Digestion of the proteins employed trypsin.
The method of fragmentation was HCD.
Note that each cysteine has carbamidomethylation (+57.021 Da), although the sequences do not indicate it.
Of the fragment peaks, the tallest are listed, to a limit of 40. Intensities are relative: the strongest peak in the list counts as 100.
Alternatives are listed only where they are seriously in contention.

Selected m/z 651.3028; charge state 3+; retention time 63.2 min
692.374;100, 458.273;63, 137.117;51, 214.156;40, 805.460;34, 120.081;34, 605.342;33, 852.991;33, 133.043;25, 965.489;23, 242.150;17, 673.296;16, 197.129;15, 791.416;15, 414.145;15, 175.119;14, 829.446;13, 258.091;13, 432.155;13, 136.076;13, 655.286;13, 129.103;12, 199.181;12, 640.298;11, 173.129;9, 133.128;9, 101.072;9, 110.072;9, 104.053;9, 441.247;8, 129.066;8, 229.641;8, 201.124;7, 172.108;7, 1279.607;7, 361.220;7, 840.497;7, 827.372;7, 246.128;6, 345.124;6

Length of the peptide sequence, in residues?
17 residues in total.

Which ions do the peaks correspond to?
y1 +R 175.119
y3 +SV 361.220
y4 +P 458.273
y4(2+) 229.641
y5 +F 605.342
y6 +S 692.374
y7 +L 805.460
y8 +C 965.489
y11(2+) +PGC 640.298
b2 +QI 242.150
b6 673.296
b8 +PG 827.372
y3-18(2+) 172.108
y4-17 441.247
b6-18 655.286
a1 101.072
a2 214.156
int LS-28 173.129
int LS 201.124
int PC 258.091
int PCS 345.124
int PCSS 432.155
F immonium 120.081
C(cam) immonium 133.043

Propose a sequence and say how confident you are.
QIPCSSPGCCLSFPSVR
Reliability: almost certain

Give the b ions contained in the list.
b2, b6 and b8.

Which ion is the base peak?
The peak at m/z 692.374 is y6: the last 6 residues (SFPSVR), charge 1+.